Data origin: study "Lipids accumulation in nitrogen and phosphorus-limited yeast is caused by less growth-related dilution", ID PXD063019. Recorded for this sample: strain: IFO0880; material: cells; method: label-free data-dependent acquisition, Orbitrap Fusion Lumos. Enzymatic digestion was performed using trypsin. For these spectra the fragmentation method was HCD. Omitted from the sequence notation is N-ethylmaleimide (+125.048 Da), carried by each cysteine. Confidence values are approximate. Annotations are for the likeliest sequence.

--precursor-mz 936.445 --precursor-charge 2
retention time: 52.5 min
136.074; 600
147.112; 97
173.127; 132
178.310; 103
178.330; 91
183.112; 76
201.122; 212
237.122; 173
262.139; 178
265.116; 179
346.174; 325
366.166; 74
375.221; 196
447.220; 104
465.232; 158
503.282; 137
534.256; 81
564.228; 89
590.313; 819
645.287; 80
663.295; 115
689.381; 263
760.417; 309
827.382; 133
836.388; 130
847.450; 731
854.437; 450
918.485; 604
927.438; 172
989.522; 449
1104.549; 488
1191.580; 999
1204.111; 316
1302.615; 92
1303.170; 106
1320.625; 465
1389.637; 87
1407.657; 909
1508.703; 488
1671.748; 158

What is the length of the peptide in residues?
18 amino acid residues.

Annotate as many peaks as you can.
m/z 147.112: y1
m/z 262.139: y2
m/z 375.221: y3
m/z 503.282: y4
m/z 590.313: y5
m/z 689.381: y6
m/z 760.417: y7
m/z 847.450: y8
m/z 918.485: y9
m/z 989.522: y10
m/z 1104.549: y11
m/z 1191.580: y12
m/z 1320.625: y13
m/z 1407.657: y14
m/z 1508.703: y15
m/z 836.388: y16++
m/z 201.122: b2
m/z 465.232: b4
m/z 1302.615: y13-H2O
m/z 1389.637: y14-H2O
m/z 827.382: y16-H2O++
m/z 183.112: b2-H2O
m/z 346.174: b3-H2O
m/z 447.220: b4-H2O
m/z 534.256: b5-H2O
m/z 663.295: b6-H2O
m/z 173.127: a2
m/z 927.438: precursor-H2O++
m/z 237.122: internal TY-CO
m/z 265.116: internal TY
m/z 366.166: internal TYT
m/z 136.074: imm Y

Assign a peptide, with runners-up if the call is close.
VTYTSESDAASAVSQLDK, probability 99%

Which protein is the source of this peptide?
RRM domain-containing protein (AAT19DRAFT_10267, A0A2T0A087, Rhodotorula toruloides), residues 115 to 132 (other genes whose proteins hold it: 3).